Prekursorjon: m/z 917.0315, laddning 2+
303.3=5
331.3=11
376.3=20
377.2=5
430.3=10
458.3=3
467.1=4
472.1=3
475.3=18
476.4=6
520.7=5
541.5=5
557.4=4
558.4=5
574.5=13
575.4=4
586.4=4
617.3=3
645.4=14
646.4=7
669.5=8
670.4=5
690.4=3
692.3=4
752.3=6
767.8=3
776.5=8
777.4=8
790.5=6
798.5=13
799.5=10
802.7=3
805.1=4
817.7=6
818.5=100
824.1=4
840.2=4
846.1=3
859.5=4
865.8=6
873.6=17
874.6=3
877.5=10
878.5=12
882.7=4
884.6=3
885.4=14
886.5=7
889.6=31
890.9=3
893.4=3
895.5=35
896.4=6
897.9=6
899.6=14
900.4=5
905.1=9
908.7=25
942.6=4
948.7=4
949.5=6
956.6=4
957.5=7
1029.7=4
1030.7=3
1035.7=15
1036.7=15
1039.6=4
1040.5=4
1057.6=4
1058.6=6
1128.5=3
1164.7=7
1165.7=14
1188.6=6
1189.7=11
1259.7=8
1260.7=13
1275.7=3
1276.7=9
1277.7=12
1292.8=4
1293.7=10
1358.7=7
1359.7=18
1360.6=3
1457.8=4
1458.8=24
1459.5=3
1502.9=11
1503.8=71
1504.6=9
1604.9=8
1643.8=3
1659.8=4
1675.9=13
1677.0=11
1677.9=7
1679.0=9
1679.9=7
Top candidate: [TMT6plex]-TPLQESATMAVVK[TMT6plex] (prob. 99%)
Calculated mass: 1832.0483 Da | Mass error: +0.1 ppm | Intensity explained: 28% | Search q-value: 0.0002 | Taxon: Homo sapiens | Order taken from the database: P2-L3
Assigned peaks:
376.3 y1
475.3 y2
574.5 y3
645.4 y4
776.5 y5
877.5 y6
948.7 y7
1035.7 y8
1164.7 y9
1292.8 y10
1502.9 y12
331.3 b1
541.5 b3
669.5 b4
798.5 b5
885.4 b6
956.6 b7
1057.6 b8
1188.6 b9
1259.7 b10
1358.7 b11
1457.8 b12
458.3 y2-17
557.4 y3-17
859.5 y6-18
430.3 y6-18^2+
1275.7 y10-17
1039.6 b8-18
303.3 a1
377.2 y1 iso1
476.4 y2 iso1
575.4 y3 iso1
646.4 y4 iso1
886.5 b6 iso1

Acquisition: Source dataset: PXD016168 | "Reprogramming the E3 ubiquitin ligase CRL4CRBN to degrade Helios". Derived from Homo sapiens. Sample details: run type: fraction series; strain: Jurkat; material: cells; health: T-cell acute lymphoblastic leukemia cell line; time: 4 hours; tmt channels: vehicle (DMSO) x3, ALV1 1 µM, ALV2 1 µM; fraction: 7. Peptides were produced with trypsin as the protease. Instrument: Orbitrap Fusion Lumos, CID. Fragment m/z values are accurate only to about 0.5.